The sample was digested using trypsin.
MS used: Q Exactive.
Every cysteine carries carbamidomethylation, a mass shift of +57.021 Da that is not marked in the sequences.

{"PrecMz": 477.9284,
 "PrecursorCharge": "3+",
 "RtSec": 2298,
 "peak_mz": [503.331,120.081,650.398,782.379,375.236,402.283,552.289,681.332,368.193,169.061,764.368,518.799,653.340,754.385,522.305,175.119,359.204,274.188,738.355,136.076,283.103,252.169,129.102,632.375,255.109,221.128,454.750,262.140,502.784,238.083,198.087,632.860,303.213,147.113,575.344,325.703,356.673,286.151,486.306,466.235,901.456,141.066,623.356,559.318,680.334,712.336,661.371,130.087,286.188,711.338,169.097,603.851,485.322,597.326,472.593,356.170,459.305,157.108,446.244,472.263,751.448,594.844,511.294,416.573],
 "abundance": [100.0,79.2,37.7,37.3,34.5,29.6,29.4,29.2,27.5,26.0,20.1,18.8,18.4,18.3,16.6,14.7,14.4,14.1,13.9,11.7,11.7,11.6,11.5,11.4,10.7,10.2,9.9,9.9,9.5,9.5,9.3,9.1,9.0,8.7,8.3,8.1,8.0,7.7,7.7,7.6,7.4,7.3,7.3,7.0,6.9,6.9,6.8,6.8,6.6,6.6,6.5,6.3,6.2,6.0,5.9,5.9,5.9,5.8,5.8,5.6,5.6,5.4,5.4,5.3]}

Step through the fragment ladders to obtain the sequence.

The precursor's neutral mass is 1430.763 Da, given m/z 477.9284 and charge 3+.

The y series is read from the C-terminus and starts from water plus a proton (19.018):
y1 147.113: +128.095 = K
y2 303.213: +156.100 = R
y3 402.283: +99.070 = V
y4 503.331: +101.048 = T
y5 650.398: +147.067 = F
y6 751.448: +101.050 = T
Interval from the last y ion to the full peptide (MH+): 680.32 = unidentified residues

b series, N-terminal end first, starting from the mass of a proton (1.007):
b? 169.061: +168.054 = unidentified residues
b? 283.103: +114.042 = a gap consistent with N, or G + G
b? 552.289: +269.186 = perhaps L/I + R (order unknown)
b? 681.332: +129.043 = E
b? 782.379: +101.047 = T

From these steps alone: [168.054][114.042][269.186]ETFTVRK.

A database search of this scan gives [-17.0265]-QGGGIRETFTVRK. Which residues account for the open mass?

The gap of 168.054 is [-17.0265]-QG, calculated 168.053.
The gap of 114.042 is GG, calculated 114.043.
The gap of 269.186 is IR, calculated 269.185.
Peptide mass: 1430.763 Da (calculated).

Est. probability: 99%
Assignments: y4 503.331, imm. F 120.081, y5 650.398, b8 782.379, y3 402.283, b6 552.289, b7 681.332, b2 169.061, b8-H2O 764.368, y8 2+ 518.799, a7 653.340, a8 754.385, b4 283.103, y4 2+ 252.169, y1-H2O 129.102, a4 255.109, a3 198.087, y2 303.213, y1 147.113, y9 2+ 575.344, y5 2+ 325.703, int. RE 286.151, y4-NH3 486.306, a2 141.066, y11-H2O 2+ 623.356, y1-NH3 130.087, y2-NH3 286.188, y10 2+ 603.851, y4-H2O 485.322, y6 751.448, y10-H2O 2+ 594.844